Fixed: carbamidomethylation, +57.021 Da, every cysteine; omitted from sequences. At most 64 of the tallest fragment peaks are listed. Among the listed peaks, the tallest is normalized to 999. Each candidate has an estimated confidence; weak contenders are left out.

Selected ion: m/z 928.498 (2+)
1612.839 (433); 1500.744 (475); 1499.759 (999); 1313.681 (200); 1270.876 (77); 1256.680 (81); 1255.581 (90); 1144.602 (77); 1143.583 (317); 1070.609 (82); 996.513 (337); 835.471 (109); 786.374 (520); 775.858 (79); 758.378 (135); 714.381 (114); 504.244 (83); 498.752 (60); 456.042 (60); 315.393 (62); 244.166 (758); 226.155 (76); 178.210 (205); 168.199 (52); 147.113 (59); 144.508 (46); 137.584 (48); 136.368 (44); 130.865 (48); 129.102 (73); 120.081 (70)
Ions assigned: 147.113: y1; 244.166: y2; 835.471: y15++; 786.374: b8; 996.513: b10; 498.752: b10++; 1143.583: b11; 1256.680: b12; 1499.759: b14; 1612.839: b15; 129.102: y1-H2O; 226.155: y2-H2O; 758.378: a8; 504.244: int(FLQD); 714.381: int(PIFLQD); 120.081: immonium F
Proposed peptides:
1) ADGRGDTIPIFLQDIPK: 99%
Formula: C83H134N22O26
Theoretical neutral mass: 1854.9840 Da
Intensity explained: 72%
Bond coverage: 8 of 16
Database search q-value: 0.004
Protein: Uncharacterized protein LOC113494683 (LOC113494683, A0A7E5VKR0)
Species: Trichoplusia ni
Neutral mass: 1854.981 Da

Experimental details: Species listed for the study: Spodoptera frugiperda and Trichoplusia ni. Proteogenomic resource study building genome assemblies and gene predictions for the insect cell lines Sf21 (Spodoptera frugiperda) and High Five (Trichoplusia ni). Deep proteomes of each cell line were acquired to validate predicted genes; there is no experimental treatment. Experimental condition: strain: High Five; material: cells; extract: tryptic peptides, high pH reversed-phase prefractionated; method: MaxQuant Andromeda peak list, HCD FTMS. Digestion protease: trypsin. Fragment m/z values are singly charged equivalents where a charge could be assigned, and as recorded otherwise.